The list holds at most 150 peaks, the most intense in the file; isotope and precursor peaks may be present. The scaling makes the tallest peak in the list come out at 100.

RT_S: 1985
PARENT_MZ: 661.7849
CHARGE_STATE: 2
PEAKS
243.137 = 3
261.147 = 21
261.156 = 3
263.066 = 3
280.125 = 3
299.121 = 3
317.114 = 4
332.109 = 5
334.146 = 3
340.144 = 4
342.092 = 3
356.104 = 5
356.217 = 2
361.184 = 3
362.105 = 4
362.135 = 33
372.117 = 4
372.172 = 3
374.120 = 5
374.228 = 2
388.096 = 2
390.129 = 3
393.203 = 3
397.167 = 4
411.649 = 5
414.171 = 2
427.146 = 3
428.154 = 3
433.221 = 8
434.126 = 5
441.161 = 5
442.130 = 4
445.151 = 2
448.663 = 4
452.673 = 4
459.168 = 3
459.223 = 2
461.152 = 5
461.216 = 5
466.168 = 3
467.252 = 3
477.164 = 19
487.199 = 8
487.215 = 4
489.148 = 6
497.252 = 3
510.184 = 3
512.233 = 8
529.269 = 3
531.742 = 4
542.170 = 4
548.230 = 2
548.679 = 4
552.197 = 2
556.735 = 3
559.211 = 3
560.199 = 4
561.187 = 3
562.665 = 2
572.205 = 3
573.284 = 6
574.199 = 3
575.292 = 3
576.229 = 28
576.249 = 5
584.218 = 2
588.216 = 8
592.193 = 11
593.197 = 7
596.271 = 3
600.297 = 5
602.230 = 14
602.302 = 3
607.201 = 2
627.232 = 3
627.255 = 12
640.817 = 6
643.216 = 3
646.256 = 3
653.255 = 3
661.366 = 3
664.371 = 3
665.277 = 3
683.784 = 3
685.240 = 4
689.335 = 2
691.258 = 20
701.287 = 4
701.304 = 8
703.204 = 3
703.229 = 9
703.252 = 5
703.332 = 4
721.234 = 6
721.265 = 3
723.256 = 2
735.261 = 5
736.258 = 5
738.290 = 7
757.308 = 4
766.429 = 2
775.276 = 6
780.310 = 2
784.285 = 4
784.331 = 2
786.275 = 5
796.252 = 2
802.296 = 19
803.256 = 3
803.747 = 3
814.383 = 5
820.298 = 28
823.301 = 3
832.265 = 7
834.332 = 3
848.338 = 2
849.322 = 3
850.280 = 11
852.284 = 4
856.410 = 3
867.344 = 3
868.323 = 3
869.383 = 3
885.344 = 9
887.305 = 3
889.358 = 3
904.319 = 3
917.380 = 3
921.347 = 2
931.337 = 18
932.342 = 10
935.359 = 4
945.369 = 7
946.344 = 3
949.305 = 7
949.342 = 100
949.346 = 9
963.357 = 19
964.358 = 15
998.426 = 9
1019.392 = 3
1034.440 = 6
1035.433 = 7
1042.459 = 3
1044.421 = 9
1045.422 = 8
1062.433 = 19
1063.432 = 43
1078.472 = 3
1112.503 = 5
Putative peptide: VDM[+15.9949]VDDEELLE (99%)
Calculated mass: 1321.5595 Da
Precursor mass error: -3.2 ppm
Bond coverage: 7 of 10
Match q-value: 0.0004
Protein: Elongation factor Tu (tufA, Q99QM0)
Position in protein: 138-148
Neutral mass: 1321.555 Da
Termini: one end was not made by the enzyme
Residues whose order the peaks leave open: V1-M3, L10-E11
Labelled peaks: y2 261.147, y3 374.228, b3 362.135, b4 461.216, b5 576.229, b6 691.258, b7 820.298, b8 949.346, b9 1062.433, y2-H2O 243.137, y3-H2O 356.217, b5-CH4SO 512.233, b7-H2O 802.296, b8-CH4SO 885.344, b8-H2O 931.337, b9-CH4SO 998.426, b9-H2O 1044.421, a3 334.146, a8 921.347, a9 1034.440, DEE internal 374.120, VDDE internal 459.168, DM[+15.9949]VD internal 477.164, DDEE internal 489.148, b8-H2O 13C 932.342, b9-H2O 13C 1045.422

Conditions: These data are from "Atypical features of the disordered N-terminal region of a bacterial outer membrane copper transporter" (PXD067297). Organism: Caulobacter vibrioides NA1000. Recorded for this sample: strain: NA1000; medium: PYE. The enzyme used for digestion was trypsin. Mass spectrometer used: timsTOF Pro.